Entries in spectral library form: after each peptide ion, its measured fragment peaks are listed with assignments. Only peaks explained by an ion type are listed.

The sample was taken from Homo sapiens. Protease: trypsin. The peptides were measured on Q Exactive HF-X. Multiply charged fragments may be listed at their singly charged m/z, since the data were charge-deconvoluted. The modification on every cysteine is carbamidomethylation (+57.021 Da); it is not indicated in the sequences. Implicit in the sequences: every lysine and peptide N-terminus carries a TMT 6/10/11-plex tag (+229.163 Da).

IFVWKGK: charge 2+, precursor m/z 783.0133
(230.171,75)[cleaved tag] (315.260,17)[a1] (343.255,23)[b1] (376.276,7)[y1] (433.298,13)[y2]
(462.328,3)[a2] (490.324,20)[b2] (561.397,4)[a3] (589.393,15)[b3] (747.477,2)[a4]
(775.472,5)[b4] (790.558,9)[y3] (976.637,18)[y4] (1075.705,9)[y5] (1132.731,7)[b5]
(1222.774,21)[y6] (1565.023,100)[precursor]
Confidence: secure

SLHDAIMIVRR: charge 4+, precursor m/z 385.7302
(104.053,5)[M immonium] (110.071,100)[H immonium] (112.087,5)[R-NH3 immonium] (157.134,9)[int AI-CO] (159.077,6)[int DA-CO]
(175.119,29)[y1] (185.129,3)[int AI] (187.072,5)[int DA] (217.137,6)[int IM-CO] (230.171,14)[cleaved tag]
(245.132,4)[int IM] (253.094,4)[int HD] (289.208,9)[a1] (300.156,7)[int DAI] (314.194,3)[y2-NH3]
(317.203,48)[b1] (402.292,22)[a2] (412.277,5)[b2-H2O] (413.263,9)[y3-NH3] (429.772,14)[y7²⁺]
(430.288,44)[b2] (526.347,9)[y4-NH3] (539.352,9)[a3] (543.374,5)[y4] (567.347,12)[b3]
(657.388,14)[y5-NH3] (674.414,13)[y5] (682.374,28)[b4] (753.411,17)[b5] (770.474,2)[y6-NH3]
(787.499,9)[y6] (973.563,21)[y8] (1110.623,8)[b8]
Confidence: secure

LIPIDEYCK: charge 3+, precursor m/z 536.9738
(102.055,12)[E immonium] (133.043,7)[C(cam) immonium] (136.076,62)[Y immonium] (217.083,4)[int DE-CO] (230.171,40)[cleaved tag]
(245.077,7)[int DE] (315.260,12)[a1] (326.172,15)[int PID] (343.255,54)[b1] (376.277,40)[y1]
(428.345,11)[a2] (456.339,100)[b2] (553.392,7)[b3] (638.482,3)[a4] (666.477,7)[b4]
(699.371,12)[y3] (781.505,11)[b5] (943.441,3)[y5]
Confidence: secure

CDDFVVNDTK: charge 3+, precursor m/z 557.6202
(120.081,37)[F immonium] (230.171,92)[cleaved tag] (376.277,55)[y1] (390.202,5)[b1] (477.325,37)[y2]
(505.229,10)[b2] (592.352,13)[y3] (620.256,100)[b3] (689.367,7)[y4-NH3] (706.396,20)[y4]
(739.330,13)[a4] (767.326,62)[b4] (805.464,5)[y5] (866.395,8)[b5]
Confidence: secure